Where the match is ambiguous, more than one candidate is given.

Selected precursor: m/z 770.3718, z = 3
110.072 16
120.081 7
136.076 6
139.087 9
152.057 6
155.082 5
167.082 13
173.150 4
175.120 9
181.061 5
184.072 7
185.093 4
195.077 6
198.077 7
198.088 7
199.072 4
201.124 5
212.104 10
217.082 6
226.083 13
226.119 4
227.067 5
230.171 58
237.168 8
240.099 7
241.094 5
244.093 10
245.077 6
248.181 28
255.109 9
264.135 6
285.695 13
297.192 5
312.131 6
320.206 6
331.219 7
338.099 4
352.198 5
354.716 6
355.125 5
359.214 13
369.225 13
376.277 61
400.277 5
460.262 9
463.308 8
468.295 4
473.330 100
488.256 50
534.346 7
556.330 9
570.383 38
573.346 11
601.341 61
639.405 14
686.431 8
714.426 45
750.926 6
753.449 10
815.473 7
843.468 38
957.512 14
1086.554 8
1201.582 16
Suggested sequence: (+229.16)-EELLENEDEQNS(+79.97)PPK(+229.16)
Reliability: secure, 99%
Close rivals: none found
Theoretical neutral mass: 2308.0877 Da
Precursor mass error: +2.5 ppm
Share of listed intensity explained: 70%
Backbone bonds with an ion: 11 of 14
Source protein: Sister chromatid cohesion protein PDS5 homolog B (Pds5b, Q4VA53)
Residues: 1270-1284
Species: Mus musculus
Order not fixed by the main ion series: E9-S12
Peak annotations: 376.277 y1; 473.330 y2; 237.168 y2^2; 570.383 y3; 285.695 y3^2; 359.214 b1; 488.256 b2; 601.341 b3; 714.426 b4; 843.468 b5; 957.512 b6; 1086.554 b7; 1201.582 b8; 639.405 y4-H3PO4; 320.206 y4-H3PO4^2; 753.449 y5-H3PO4; 331.219 a1; 460.262 a2; 573.346 a3; 686.431 a4; 815.473 a5; 217.082 int(ED-CO); 226.083 int(EN-H2O); 227.067 int(ED-H2O); 244.093 int(EN); 245.077 int(ED); 230.171 tag ion

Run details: The origin of the sample is Mus musculus. Recorded for this sample: strain: C57BL/6J; material: pancreatic islets.